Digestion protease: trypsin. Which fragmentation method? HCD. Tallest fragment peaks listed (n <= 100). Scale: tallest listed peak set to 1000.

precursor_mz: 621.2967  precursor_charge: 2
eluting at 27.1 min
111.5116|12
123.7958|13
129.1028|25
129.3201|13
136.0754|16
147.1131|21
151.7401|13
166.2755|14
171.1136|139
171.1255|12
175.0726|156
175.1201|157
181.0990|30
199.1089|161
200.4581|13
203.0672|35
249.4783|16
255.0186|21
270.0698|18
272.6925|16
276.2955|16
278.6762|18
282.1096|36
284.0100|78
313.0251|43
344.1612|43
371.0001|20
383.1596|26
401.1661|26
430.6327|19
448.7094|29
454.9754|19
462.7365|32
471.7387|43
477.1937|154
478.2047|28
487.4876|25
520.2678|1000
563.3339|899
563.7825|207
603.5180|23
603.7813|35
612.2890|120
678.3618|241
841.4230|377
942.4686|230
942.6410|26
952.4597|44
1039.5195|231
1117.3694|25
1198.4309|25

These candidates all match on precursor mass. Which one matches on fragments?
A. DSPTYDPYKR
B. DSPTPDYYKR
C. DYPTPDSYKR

It's A: DSPTYDPYKR.

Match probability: 99%
Labelled peaks: 175.1201 (y1 +R), 563.3339 (y4 +PYK), 678.3618 (y5 +D), 841.4230 (y6 +Y), 942.4686 (y7 +T), 471.7387 (y7^2), 1039.5195 (y8 +P), 520.2678 (y8^2), 563.7825 (y9^2 +S), 203.0672 (b2 +DS), 401.1661 (b4 +PT), 462.7365 (y7-H2O^2), 282.1096 (b3-H2O), 383.1596 (b4-H2O), 175.0726 (a2), 612.2890 (precursor-H2O^2), 171.1136 (internal PT-CO), 181.0990 (internal PT-H2O), 199.1089 (internal PT), 136.0754 (imm. Y)